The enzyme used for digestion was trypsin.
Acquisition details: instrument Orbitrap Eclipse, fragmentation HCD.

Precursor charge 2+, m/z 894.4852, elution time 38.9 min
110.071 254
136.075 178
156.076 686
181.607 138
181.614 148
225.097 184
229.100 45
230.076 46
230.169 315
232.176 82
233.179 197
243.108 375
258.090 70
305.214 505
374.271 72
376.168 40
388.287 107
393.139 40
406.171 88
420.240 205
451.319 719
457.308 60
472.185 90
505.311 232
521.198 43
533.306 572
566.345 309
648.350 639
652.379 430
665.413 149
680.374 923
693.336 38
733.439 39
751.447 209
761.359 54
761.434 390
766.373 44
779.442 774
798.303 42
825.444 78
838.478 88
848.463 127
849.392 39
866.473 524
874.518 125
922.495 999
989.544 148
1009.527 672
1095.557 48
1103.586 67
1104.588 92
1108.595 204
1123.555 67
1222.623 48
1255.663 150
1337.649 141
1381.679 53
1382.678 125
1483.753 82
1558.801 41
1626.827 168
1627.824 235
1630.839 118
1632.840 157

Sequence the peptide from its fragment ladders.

For precursor m/z 894.4852 and charge 2+: neutral mass 1786.956 Da.

y series, reading in from the C-terminus, initial value water plus a proton (19.018):
y1 451.319: +432.301 = K(+304.21)
y2 566.345: +115.026 = D
y3 665.413: +99.068 = V
y4 825.444: +160.031 = C(+57.02)
y5 922.495: +97.051 = P
y6 1009.527: +87.032 = S
y7 1108.595: +99.068 = V
y8 1255.663: +147.068 = F
Difference between MH+ and the last y ion: 532.30 = a gap that may be D + L/I, or E + V, or M + P, or N + N, after taking off the terminal +304.21 (this step gives no order)

b ladder (N-terminus first), start = proton (1.007):
b2 533.306: +532.299 = a gap that may be D + L/I, or E + V, or M + P, or N + N, after taking off the terminal +304.21 (this step gives no order)
b3 680.374: +147.068 = F
b4 779.442: +99.068 = V
b5 866.473: +87.031 = S
b7 1123.555: +257.082 = a gap that may be C(+57.02) + P, or E + Q (this step gives no order)
b8 1222.623: +99.068 = V
b9 1337.649: +115.026 = D
The whole peptide (MH+ - H2O) lies 432.30 above the last b ion, matching K(+304.21)

Reading, N- to C-terminus: [532.299 Da]FVSPC[Carbamidomethyl]VDK[TMTpro] (unresolved stretches are given as masses).

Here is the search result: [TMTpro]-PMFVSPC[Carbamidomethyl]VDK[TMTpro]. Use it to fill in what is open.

532.299: [TMTpro]-PM, 532.300 by calculation
Calculated mass 1786.961 Da; observed 1786.956 Da.

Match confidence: firm, 99%
Identified fragments: internal PC[Carbamidomethyl] (258.090), whole tag (305.214), a1 (374.271), y1 (451.319), internal PC[Carbamidomethyl]VD (472.185), a2 (505.311), b2 (533.306), y2 (566.345), a3 (652.379), y3 (665.413), b3 (680.374), a4 (751.447), b4-H2O (761.434), b4 (779.442), y4 (825.444), a5 (838.478), b5-H2O (848.463), b5 (866.473), y5 (922.495), y6 (1009.527), a7 (1095.557), y7 (1108.595), b7 (1123.555), b8 (1222.623), y8 (1255.663), b9 (1337.649)